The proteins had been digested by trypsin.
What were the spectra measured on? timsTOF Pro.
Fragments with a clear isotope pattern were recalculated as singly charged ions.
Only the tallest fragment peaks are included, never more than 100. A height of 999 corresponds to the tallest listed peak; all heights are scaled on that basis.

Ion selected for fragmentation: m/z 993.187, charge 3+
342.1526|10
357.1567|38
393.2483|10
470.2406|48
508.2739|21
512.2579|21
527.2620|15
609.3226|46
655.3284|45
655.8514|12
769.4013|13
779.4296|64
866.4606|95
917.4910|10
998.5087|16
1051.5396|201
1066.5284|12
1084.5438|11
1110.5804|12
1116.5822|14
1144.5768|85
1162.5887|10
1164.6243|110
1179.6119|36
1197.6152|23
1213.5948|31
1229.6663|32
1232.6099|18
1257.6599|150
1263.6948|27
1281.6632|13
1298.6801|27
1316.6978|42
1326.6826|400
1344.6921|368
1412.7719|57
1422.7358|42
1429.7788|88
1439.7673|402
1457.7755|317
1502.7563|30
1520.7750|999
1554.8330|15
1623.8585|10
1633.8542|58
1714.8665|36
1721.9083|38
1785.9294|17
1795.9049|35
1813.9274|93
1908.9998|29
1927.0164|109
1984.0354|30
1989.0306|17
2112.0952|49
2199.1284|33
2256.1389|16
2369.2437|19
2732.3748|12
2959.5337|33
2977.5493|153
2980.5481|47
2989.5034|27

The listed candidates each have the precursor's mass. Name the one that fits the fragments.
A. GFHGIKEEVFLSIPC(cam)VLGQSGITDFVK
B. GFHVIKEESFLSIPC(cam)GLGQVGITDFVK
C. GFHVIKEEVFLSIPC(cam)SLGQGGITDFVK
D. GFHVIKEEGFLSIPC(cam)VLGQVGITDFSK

The answer is A, GFHGIKEEVFLSIPC(cam)VLGQSGITDFVK. A count of matched b and y ions gives 28 for A, 9 for B, 9 for C and 18 for D.

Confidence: very strong, 99%
Labelled peaks: [(393.2483, "y3 +FVK"), (508.2739, "y4 +D"), (609.3226, "y5 +T"), (779.4296, "y7 +GI"), (866.4606, "y8 +S"), (1051.5396, "y10 +GQ"), (1164.6243, "y11 +L"), (1263.6948, "y12 +V"), (1520.7750, "y14 +PC(cam)"), (1633.8542, "y15 +I"), (917.4910, "y17²⁺ +LS"), (342.1526, "b3 +GFH"), (512.2579, "b5 +GI"), (769.4013, "b7 +KE"), (1144.5768, "b10 +EVF"), (1257.6599, "b11 +L"), (1344.6921, "b12 +S"), (1457.7755, "b13 +I"), (1554.8330, "b14 +P"), (1714.8665, "b15 +C(cam)"), (1813.9274, "b16 +V"), (1927.0164, "b17 +L"), (1984.0354, "b18 +G"), (2112.0952, "b19 +Q"), (2199.1284, "b20 +S"), (2256.1389, "b21 +G"), (2369.2437, "b22 +I"), (2732.3748, "b25 +TDF"), (1502.7563, "y14-H2O"), (1326.6826, "b12-H2O"), (1439.7673, "b13-H2O"), (1795.9049, "b16-H2O"), (1908.9998, "b17-H2O"), (1116.5822, "a10"), (1229.6663, "a11"), (1316.6978, "a12"), (1429.7788, "a13"), (1785.9294, "a16"), (2977.5493, "p"), (357.1567, "internal-PC(cam)V"), (470.2406, "internal-IPC(cam)V"), (527.2620, "internal-PC(cam)VLG")]